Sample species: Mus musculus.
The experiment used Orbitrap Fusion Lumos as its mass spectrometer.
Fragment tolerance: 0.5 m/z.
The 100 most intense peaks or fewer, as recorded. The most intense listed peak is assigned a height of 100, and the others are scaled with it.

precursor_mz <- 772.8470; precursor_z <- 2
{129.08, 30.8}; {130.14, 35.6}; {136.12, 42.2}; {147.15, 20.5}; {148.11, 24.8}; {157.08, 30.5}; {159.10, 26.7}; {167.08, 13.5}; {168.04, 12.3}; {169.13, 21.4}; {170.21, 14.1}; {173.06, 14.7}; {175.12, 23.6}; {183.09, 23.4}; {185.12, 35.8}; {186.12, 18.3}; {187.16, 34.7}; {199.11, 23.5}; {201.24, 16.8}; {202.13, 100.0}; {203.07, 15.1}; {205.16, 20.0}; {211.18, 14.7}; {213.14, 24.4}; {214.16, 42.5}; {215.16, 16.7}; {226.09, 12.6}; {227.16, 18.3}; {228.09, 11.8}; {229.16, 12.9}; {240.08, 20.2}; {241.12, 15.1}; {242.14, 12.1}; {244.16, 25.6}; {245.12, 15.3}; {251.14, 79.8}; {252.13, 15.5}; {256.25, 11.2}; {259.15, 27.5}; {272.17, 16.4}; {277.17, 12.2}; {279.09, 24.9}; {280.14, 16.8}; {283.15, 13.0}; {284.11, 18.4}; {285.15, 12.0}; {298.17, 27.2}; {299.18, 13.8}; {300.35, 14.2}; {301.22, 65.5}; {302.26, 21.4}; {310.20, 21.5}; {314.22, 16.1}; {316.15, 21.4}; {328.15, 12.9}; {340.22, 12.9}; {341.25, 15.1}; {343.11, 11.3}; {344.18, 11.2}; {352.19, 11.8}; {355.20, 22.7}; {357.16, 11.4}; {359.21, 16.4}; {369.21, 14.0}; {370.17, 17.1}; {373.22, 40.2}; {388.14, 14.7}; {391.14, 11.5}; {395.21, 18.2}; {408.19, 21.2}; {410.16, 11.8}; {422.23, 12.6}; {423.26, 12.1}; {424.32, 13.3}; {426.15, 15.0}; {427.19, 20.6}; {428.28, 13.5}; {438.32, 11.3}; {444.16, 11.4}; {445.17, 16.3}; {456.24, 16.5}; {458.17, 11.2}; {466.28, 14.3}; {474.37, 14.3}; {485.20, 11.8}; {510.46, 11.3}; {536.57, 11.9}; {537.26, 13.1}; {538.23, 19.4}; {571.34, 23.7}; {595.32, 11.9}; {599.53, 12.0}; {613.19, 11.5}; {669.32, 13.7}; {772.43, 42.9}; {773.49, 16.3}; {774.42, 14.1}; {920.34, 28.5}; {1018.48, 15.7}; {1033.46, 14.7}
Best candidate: SNVLLSFDDT(ph)PEK
Probability correct: 85%
Close rivals: SNVLLS(ph)FDDTPEK, 15%
Too few site-determining ions to place the modification firmly.
Calculated mass: 1543.6807 Da; Backbone bonds with an ion: 6 of 12; Protein match: Tuberin (Tsc2, Q61037)
Peak assignments, assuming the first:
147.15,y1
373.22,y3
669.32,y5
1018.48,y8
202.13,b2
301.22,b3
129.08,y1-H2O
456.24,y4-H3PO4
571.34,y5-H3PO4
920.34,y8-H3PO4
1033.46,y9-H3PO4
185.12,b2-NH3
283.15,b3-H2O
284.11,b3-NH3